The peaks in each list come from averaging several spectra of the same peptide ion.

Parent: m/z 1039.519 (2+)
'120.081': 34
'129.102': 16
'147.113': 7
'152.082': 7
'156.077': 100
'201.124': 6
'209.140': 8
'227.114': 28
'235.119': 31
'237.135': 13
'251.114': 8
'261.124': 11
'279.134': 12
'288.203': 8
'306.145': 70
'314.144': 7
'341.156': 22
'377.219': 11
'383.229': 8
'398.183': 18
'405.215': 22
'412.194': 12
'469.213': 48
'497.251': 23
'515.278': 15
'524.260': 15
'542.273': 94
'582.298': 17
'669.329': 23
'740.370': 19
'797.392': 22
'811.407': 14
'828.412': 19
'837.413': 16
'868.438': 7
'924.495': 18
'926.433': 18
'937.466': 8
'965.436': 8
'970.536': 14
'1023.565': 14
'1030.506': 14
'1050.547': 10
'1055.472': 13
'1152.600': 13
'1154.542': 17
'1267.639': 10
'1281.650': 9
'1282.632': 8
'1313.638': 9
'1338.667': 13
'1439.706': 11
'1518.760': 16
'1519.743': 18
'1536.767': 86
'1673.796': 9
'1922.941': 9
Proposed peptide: SAFVHPTAIVEEGASIGANAH
Probability: 99%
Chemical formula: C91H140N26O30; Calculated mass: 2077.0229 Da; Explained intensity: 83%; Bond coverage: 18 of 20; From protein: Acyl-[acyl-carrier-protein]--UDP-N-acetylglucosamine O-acyltransferase (lpxA, P0A722); Residues: 5-25
Peak identities:
- y1+, 156.077
- y2+, 227.114
- y3+, 341.156
- y4+, 412.194
- y5+, 469.213
- y6+, 582.298
- y7+, 669.329
- y9+, 797.392
- y10+, 926.433
- y11+, 1055.472
- y12+, 1154.542
- y13+, 1267.639
- y15+, 1439.706
- y16+, 1536.767
- y17+, 1673.796
- y17++, 837.413
- b3+, 306.145
- b4+, 405.215
- b5+, 542.273
- b7+, 740.370
- b8+, 811.407
- b9+, 924.495
- b10+, 1023.565
- b11+, 1152.600
- b12+, 1281.650
- b13+, 1338.667
- b20+, 1922.941
- y16-H2O+, 1518.760
- y16-NH3+, 1519.743
- y17-H2O++, 828.412
- b5-H2O+, 524.260
- a4+, 377.219
- precursor-H2O++, 1030.506
- SI internal, 201.124
- VH-CO internal, 209.140
- HP internal, 235.119
- VH internal, 237.135
- GANA internal, 314.144
- PTAI internal, 383.229
- imm(F), 120.081

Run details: The material is from Escherichia coli. These are HCD spectra.